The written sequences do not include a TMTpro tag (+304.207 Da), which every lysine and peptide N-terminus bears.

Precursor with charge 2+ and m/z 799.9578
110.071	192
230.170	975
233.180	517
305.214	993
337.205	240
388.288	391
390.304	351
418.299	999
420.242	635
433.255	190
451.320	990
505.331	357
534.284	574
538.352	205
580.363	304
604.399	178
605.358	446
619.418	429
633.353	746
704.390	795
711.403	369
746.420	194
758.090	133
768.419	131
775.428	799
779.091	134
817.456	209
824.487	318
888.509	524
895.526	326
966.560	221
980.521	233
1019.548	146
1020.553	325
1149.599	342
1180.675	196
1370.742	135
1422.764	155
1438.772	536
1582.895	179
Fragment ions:
ion	m/z
intact tag	305.214
b1	420.242
y1	451.320
b2	534.284
y2	580.363
a3	605.358
b3	633.353
b4	704.390
y3	711.403
b5	775.428
y4	824.487
b6	888.509
y5	895.526
y6	966.560
b7	1019.548
Best match: DNVAALMEK
Confidence in the match: confident, 99%
Not ruled out: none
Molecular formula: C57[13C]14H121N13[15N]4O21S
Calculated mass: 1597.8995 Da
Share of listed intensity explained: 51%
Bonds covered: 8 of 8
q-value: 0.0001
Organism: Mus musculus
Observed mass: 1597.901 Da
Order not fixed by the main ion series: none

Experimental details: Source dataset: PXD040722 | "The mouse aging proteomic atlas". Species of origin: Mus musculus. Sample details: strain: C57BL/6J; genotype: wild type; mixed in run: ages 6, 15, 24 and 30 months. Digestion protease: trypsin. MS used: Orbitrap Fusion Lumos.